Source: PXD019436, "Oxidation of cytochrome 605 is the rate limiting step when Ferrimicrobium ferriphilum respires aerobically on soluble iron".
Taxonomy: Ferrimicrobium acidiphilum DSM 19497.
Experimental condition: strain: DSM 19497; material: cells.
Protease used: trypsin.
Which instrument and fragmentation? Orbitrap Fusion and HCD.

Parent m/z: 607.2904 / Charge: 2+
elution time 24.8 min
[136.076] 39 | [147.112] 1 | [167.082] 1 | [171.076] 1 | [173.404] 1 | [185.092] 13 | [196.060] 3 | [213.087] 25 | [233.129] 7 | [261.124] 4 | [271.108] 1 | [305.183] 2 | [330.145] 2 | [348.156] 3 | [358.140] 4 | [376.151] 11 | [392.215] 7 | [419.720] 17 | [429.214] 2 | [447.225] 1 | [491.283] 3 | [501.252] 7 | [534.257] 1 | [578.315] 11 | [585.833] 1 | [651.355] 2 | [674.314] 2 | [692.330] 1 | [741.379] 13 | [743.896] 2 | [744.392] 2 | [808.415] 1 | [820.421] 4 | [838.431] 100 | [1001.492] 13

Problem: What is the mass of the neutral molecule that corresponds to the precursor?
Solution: The calculation (m/z − 1.00728) × 2 returns 1212.566 Da.

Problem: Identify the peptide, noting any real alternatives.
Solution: {"DPYPYSVSSAK": "99%"}

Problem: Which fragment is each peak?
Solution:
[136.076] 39 [Imm-Y] | [147.112] 1 [y1] | [167.082] 1 [?] | [171.076] 1 [?] | [173.404] 1 [?] | [185.092] 13 [a2] | [196.060] 3 [?] | [213.087] 25 [b2] | [233.129] 7 [internal-PY-CO] | [261.124] 4 [internal-PY] | [271.108] 1 [?] | [305.183] 2 [y3] | [330.145] 2 [?] | [348.156] 3 [a3] | [358.140] 4 [b3-H2O] | [376.151] 11 [b3] | [392.215] 7 [y4] | [419.720] 17 [y8++] | [429.214] 2 [?] | [447.225] 1 [internal-PYSV] | [491.283] 3 [y5] | [501.252] 7 [y9++] | [534.257] 1 [internal-PYSVS] | [578.315] 11 [y6] | [585.833] 1 [?] | [651.355] 2 [?] | [674.314] 2 [?] | [692.330] 1 [?] | [741.379] 13 [y7] | [743.896] 2 [?] | [744.392] 2 [?] | [808.415] 1 [?] | [820.421] 4 [y8-H2O] | [838.431] 100 [y8] | [1001.492] 13 [y9]